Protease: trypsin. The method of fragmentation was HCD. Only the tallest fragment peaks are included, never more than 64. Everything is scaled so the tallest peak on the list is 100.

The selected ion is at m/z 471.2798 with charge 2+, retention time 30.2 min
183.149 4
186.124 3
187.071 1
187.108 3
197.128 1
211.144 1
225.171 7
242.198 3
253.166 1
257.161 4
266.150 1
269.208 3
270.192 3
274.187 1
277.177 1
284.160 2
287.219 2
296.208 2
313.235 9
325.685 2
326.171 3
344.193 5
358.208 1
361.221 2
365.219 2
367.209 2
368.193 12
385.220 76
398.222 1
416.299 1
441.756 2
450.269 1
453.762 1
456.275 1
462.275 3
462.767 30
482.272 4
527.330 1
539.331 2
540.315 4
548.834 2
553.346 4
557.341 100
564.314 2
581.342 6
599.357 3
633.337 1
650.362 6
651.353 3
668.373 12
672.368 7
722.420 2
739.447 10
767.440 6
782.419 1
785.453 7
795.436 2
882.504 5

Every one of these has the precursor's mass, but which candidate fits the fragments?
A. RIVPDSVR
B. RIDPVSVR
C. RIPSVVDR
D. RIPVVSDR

(B)

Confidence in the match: high, 99%
Fragment ions:
187.108: internal-VS
197.128: internal-PV
242.198: a2
253.166: b2-NH3
257.161: y2-NH3
266.150: internal-PVS-H2O
270.192: b2
274.187: y2
284.160: internal-PVS
325.685: b6-H2O++
326.171: internal-IDP
344.193: y3-NH3
361.221: y3
367.209: b3-H2O
368.193: b3-NH3
385.220: b3
462.275: prec-H2O++
462.767: prec-NH3++
482.272: b4
539.331: y5-H2O
540.315: y5-NH3
553.346: a5
557.341: y5
564.314: b5-NH3
581.342: b5
650.362: b6-H2O
651.353: b6-NH3
668.373: b6
672.368: y6
739.447: a7
767.440: b7
785.453: y7